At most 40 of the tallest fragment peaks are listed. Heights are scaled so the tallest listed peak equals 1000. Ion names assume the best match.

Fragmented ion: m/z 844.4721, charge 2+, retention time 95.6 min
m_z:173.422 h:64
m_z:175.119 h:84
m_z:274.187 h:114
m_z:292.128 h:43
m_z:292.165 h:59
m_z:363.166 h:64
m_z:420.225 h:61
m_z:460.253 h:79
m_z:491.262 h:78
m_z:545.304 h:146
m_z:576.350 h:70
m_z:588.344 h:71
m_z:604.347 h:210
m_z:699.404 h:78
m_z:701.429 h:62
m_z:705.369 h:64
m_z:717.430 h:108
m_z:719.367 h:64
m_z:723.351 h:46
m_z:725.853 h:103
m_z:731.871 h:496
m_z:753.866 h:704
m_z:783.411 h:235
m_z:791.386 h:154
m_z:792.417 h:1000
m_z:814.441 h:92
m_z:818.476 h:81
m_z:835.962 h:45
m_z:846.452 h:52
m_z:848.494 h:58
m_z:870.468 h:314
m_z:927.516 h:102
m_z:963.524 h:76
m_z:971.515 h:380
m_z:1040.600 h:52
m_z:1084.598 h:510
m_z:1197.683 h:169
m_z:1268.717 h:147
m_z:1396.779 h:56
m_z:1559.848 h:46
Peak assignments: {"175.12": "y1", "545.30": "y5", "870.47": "y8", "971.52": "y9", "1084.60": "y10", "1197.68": "y11", "1268.72": "y12", "1396.78": "y13", "1559.85": "y14", "292.17": "b2", "420.23": "b3", "491.26": "b4", "604.35": "b5", "717.43": "b6", "818.48": "b7", "576.35": "a5", "835.96": "precursor-NH3 2+", "363.17": "YQA internal"}
Ranking:
* KYQAIITPIDIAGER: very high, 99%
PTMs: none | Chemical formula: C76H126N20O23 | Calculated monoisotopic mass: 1686.9305 Da | Error: -0.5 ppm | Explained intensity: 41% | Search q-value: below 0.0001 | Residues whose order the peaks leave open: P8-D10, I11-E14

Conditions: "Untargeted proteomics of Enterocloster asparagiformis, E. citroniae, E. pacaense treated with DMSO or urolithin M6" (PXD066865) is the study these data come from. Experimental condition: material: cell lysate; treatment: vehicle (DMSO); time: 4 h. Digestion protease: trypsin. Mass spectrometer: Orbitrap Fusion.